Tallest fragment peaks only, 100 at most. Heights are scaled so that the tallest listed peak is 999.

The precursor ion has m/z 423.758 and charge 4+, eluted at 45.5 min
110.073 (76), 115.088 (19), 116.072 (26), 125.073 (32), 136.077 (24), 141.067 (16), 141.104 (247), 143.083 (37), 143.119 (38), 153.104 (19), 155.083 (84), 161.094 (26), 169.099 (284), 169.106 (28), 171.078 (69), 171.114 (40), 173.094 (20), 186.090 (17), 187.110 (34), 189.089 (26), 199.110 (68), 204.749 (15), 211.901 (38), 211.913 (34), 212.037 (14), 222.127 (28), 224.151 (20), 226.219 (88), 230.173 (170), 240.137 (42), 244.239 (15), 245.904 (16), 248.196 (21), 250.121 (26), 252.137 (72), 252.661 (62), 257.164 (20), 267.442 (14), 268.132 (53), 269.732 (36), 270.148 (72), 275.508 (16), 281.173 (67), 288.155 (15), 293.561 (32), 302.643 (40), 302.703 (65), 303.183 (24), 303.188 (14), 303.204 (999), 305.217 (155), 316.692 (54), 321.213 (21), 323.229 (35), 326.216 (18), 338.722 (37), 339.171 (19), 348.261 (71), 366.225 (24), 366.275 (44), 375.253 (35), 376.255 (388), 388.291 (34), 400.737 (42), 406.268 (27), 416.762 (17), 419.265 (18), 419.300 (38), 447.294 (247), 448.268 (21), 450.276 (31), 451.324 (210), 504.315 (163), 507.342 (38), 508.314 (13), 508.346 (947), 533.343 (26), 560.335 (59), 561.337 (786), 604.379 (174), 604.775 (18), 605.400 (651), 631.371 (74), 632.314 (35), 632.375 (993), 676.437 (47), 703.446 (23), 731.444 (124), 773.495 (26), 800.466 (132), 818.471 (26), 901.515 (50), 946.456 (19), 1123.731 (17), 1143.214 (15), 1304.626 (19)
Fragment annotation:
| m/z | ion |
|---|---|
| 451.32 | y1 +K[TMTpro] |
| 508.35 | y2 +G |
| 605.40 | y3 +P |
| 303.20 | y3^2 |
| 676.44 | y4 +A |
| 338.72 | y4^2 |
| 773.50 | y5 +P |
| 376.26 | b1 +[TMTpro]-A |
| 447.29 | b2 +A |
| 504.32 | b3 +G |
| 561.34 | b4 +G |
| 632.38 | b5 +A |
| 731.44 | b6 +V |
| 818.47 | b7 +S |
| 800.47 | b7-H2O |
| 901.52 | b8-H2O |
| 348.26 | a1 |
| 419.30 | a2 |
| 533.34 | a4 |
| 604.38 | a5 |
| 703.45 | a6 |
| 141.10 | internal PA-CO |
| 143.12 | internal AV-CO |
| 155.08 | internal PG |
| 161.09 | internal ST-CO |
| 169.10 | internal PA |
| 171.08 | internal ST-H2O |
| 171.11 | internal AV |
| 186.09 | internal AGG |
| 187.11 | internal VS |
| 189.09 | internal ST |
| 199.11 | internal TP |
| 252.14 | internal TPA-H2O |
| 270.15 | internal TPA |
| 305.22 | intact tag |
Suggested sequence: [TMTpro]-AAGGAVSTPAPGK[TMTpro]
Probability: 0.99
PTMs: a TMTpro tag on the N-terminus and a TMTpro tag on K13; Calculated monoisotopic mass: 1690.9863 Da; Bond coverage: 12 of 12; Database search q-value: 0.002; Taxon: Mus musculus; Precursor neutral mass: 1691.003 Da

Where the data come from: Sample species: Mus musculus. Recorded for this sample: material: whole brain. Digestion of the proteins employed trypsin. Peptides were fragmented with HCD and the spectra were recorded on Q Exactive HF-X.